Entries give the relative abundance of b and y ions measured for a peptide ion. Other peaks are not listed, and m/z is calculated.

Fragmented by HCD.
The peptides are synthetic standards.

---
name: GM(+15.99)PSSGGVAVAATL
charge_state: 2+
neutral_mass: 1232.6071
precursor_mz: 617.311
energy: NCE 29
peak_mz: [132.102,205.064,233.150,304.187,375.224,389.149,545.329,689.292,760.329,859.398,930.435,1001.472,1029.557]
rel_int: [276,597,1000,85,88,29,42,84,256,216,121,187,143]
annotation: ["y1","b2","y2","y3","y4","b4","y6","b8","b9","b10","b11","b12","y12"]

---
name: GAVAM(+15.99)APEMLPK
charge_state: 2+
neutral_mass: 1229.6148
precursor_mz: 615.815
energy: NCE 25
peak_mz: [129.066,147.113,228.134,244.166,299.171,357.250,446.207,466.733,488.290,502.251,517.244,551.785,714.385,785.423,874.380,932.458,987.464,1003.495]
rel_int: [32,68,623,630,287,112,263,170,51,604,300,266,1000,931,43,933,243,874]
annotation: ["b2","y1","b3","y2","b4","y3","b5","y8++","y4","y9++","b6","y10++","y6","y7","b9","y8","b10","y9"]

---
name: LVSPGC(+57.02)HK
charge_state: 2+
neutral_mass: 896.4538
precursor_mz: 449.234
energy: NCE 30
peak_mz: [147.113,213.160,284.172,299.642,300.192,343.158,501.224,598.277,685.309,784.377]
rel_int: [115,412,103,252,71,440,221,597,1000,87]
annotation: ["y1","b2","y2","y5++","b3","y6++","y4","y5","y6","y7"]

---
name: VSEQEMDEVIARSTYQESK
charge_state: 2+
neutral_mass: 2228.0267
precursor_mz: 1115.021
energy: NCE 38
peak_mz: [147.113,187.108,234.145,316.150,444.209,491.246,573.251,654.309,819.319,998.490,1069.527,1182.611,1281.680,1410.722,1525.749]
rel_int: [498,133,1000,163,233,130,207,139,125,219,726,259,205,186,216]
annotation: ["y1","b2","y2","b3","b4","y4","b5","y5","b7","y8","y9","y10","y11","y12","y13"]

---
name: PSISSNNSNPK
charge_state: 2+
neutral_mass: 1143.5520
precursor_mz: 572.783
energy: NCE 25
peak_mz: [147.113,185.092,244.166,298.176,358.208,380.683,385.208,424.199,445.241,472.240,480.741,524.257,559.283,586.283,673.326,700.326,760.358,787.358,847.390,901.401,960.474,1047.506]
rel_int: [7,480,229,220,40,4,130,13,40,25,80,33,48,10,125,11,329,5,1000,101,519,423]
annotation: ["y1","b2","y2","b3","y3","y7++","b4","y8++","y4","b5","y9++","y10++","y5","b6","y6","b7","y7","b8","y8","b9","y9","y10"]

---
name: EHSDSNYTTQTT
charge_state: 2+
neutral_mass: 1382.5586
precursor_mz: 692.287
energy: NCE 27
peak_mz: [120.066,221.113,267.109,349.172,354.141,417.157,450.219,467.680,469.168,518.204,551.267,556.200,582.234,632.757,670.243,833.306,934.354,1035.401,1117.464,1163.460,1264.508]
rel_int: [237,1000,584,222,102,136,101,225,113,66,71,102,52,455,451,991,792,389,24,690,32]
annotation: ["y1","y2","b2","y3","b3","b7++","y4","b8++","b4","b9++","y5","b5","b10++","b11++","b6","b7","b8","b9","y10","b10","b11"]

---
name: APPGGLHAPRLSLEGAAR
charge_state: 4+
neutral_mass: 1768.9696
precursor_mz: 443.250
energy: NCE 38
peak_mz: [169.097,175.119,187.611,246.156,317.193,374.215,423.247,426.574,464.269,483.276,486.783,502.283,503.257,534.634,535.309,570.828,616.341,630.336,639.357,695.899,703.373,724.410,752.921,801.447,816.457]
rel_int: [222,468,7,83,40,477,34,223,15,13,28,105,184,120,835,827,89,64,742,73,146,259,1000,131,175]
annotation: ["b2","y1","y4++","y2","y3","y4","b13+++","y12+++","y13+++","y14+++","y9++","y15+++","y5","y16+++","y10++","y11++","y6","b7","y12++","y13++","y7","y14++","y15++","y16++","y8"]

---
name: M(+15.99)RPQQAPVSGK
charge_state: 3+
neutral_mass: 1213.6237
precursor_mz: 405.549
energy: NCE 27
peak_mz: [147.113,201.102,204.134,244.147,265.131,291.166,304.144,329.160,364.679,390.235,487.287,529.255,534.301,558.325,657.314,686.383,728.351]
rel_int: [56,24,43,279,167,409,62,375,89,112,1000,313,22,196,225,39,81]
annotation: ["y1","b3++","y2","y5++","b4++","y3","b2","b5++","b6++","y4","y5","b4","y10++","y6","b5","y7","b6"]

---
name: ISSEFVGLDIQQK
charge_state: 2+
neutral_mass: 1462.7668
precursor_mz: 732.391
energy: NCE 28
peak_mz: [147.113,201.123,275.171,288.155,403.230,417.198,516.314,524.295,564.266,631.341,632.333,663.335,720.356,744.425,801.446,833.440,900.515,948.467,1047.583,1176.626,1263.658,1350.690]
rel_int: [85,203,81,29,108,81,126,43,81,183,73,65,42,121,1000,59,462,50,267,52,149,106]
annotation: ["y1","b2","y2","b3","y3","b4","y4","y9++","b5","y5","y11++","b6","b7","y6","y7","b8","y8","b9","y9","y10","y11","y12"]

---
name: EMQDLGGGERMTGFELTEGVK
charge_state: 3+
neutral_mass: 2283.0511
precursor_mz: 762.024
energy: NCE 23
peak_mz: [147.113,261.090,303.203,389.149,461.748,504.176,533.293,617.260,646.377,653.282,684.353,748.874,775.420,777.385,805.896,834.406,890.949,922.488,948.462,979.509,1012.491,1080.557]
rel_int: [19,35,7,22,11,27,20,40,31,9,42,26,32,45,202,1000,180,26,294,67,220,37]
annotation: ["y1","b2","y3","b3","y8++","b4","y5","b5","y6","b12++","y12++","y13++","y7","y14++","y15++","y16++","y17++","y8","y18++","y9","y19++","y10"]

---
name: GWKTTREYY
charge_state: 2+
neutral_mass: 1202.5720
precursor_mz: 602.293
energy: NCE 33
peak_mz: [182.081,244.108,345.145,473.251,480.743,511.756,574.298,630.288,731.336,832.384,859.442,960.479]
rel_int: [125,132,32,28,205,32,32,27,233,1000,45,541]
annotation: ["y1","b2","y2","b4","y7++","b8++","b5","y4","y5","y6","b7","y7"]